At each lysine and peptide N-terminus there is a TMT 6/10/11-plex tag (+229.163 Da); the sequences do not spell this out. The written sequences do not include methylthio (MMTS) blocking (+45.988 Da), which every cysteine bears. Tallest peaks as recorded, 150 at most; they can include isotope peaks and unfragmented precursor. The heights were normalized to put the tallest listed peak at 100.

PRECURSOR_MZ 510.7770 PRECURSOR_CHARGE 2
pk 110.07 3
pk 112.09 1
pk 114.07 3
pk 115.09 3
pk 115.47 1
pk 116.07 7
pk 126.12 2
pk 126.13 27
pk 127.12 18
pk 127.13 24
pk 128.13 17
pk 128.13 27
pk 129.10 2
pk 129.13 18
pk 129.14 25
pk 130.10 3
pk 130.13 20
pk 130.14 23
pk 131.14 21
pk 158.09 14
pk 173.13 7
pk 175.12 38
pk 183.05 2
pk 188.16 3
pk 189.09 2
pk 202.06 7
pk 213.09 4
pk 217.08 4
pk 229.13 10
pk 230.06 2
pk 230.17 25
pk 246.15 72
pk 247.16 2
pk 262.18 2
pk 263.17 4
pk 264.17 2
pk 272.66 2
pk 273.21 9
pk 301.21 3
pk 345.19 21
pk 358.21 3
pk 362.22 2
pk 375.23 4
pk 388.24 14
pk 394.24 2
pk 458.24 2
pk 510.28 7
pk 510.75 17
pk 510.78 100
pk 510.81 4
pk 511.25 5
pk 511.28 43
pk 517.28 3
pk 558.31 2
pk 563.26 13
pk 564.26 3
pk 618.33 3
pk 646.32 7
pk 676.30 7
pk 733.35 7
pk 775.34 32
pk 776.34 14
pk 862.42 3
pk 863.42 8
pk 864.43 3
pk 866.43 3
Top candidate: ASEESLR
Confidence: 0.95
Modifications: only the fixed ones; Molecular formula: C39[13C]4H74N11[15N]O16; Monoisotopic mass: 1019.5450 Da; Intensity explained: 63%; Precursor neutral mass: 1019.539 Da; Residues the ladder does not order: none
Peak annotations:
m/z 510.78: prec 2+
m/z 511.28: prec 2+ iso1
m/z 175.12: y1
m/z 128.13: tag reporter
m/z 126.13: tag reporter
m/z 230.17: cleaved tag
m/z 129.14: tag reporter
m/z 127.13: tag reporter
m/z 130.14: tag reporter
m/z 131.14: tag reporter
m/z 130.13: tag reporter
m/z 129.13: tag reporter
m/z 127.12: tag reporter
m/z 128.13: tag reporter
m/z 158.09: y1-NH3
m/z 388.24: b2
m/z 273.21: a1
m/z 733.35: b5
m/z 646.32: b4
m/z 375.23: y3
m/z 517.28: b3
m/z 301.21: b1
m/z 618.33: a4
m/z 358.21: y3-NH3
m/z 126.12: tag reporter
m/z 112.09: immonium R-NH3

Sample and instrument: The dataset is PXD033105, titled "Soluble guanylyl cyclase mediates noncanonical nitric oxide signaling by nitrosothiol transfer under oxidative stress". Organisms in this study: Mus musculus and Rattus norvegicus. Digestion protease: trypsin. These spectra were measured on Q Exactive HF.